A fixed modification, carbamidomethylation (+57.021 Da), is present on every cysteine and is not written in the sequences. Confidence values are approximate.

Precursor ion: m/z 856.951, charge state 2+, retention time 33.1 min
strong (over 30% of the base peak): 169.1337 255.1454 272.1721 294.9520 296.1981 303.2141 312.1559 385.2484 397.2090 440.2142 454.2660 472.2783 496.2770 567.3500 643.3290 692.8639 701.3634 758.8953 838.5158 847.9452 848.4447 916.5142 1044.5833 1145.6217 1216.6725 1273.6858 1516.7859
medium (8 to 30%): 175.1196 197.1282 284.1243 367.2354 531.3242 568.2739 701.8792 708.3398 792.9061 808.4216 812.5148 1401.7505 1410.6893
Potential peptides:
#1 PVDQGATGASQGLLDRK (confident)
Formula: C71H121N23O26 | Bond coverage: 10 of 16 | Protein match: Syndecan-1 (SDC1, P18827) | Location: 234-250 | Species: Homo sapiens | Observed mass: 1711.887 Da
Annotated peaks: 169.1337 is a2+, 197.1282 is b2+, 303.2141 is y2+, 312.1559 is b3+, 440.2142 is b4+, 531.3242 is y4+, 568.2739 is b6+, 692.8639 is y14-NH3++, 701.3634 is y14++, 708.3398 is b8-H2O+, 758.8953 is y15++, 808.4216 is y16++, 847.9452 is prec-H2O++, 848.4447 is prec-NH3++, 916.5142 is y8+, 1044.5833 is y10+, 1145.6217 is y11+, 1216.6725 is y12+, 1273.6858 is y13+, 1401.7505 is y14+, 1410.6893 is b15+, 1516.7859 is y15+

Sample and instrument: The origin of the sample is Homo sapiens. Ions fragmented via HCD.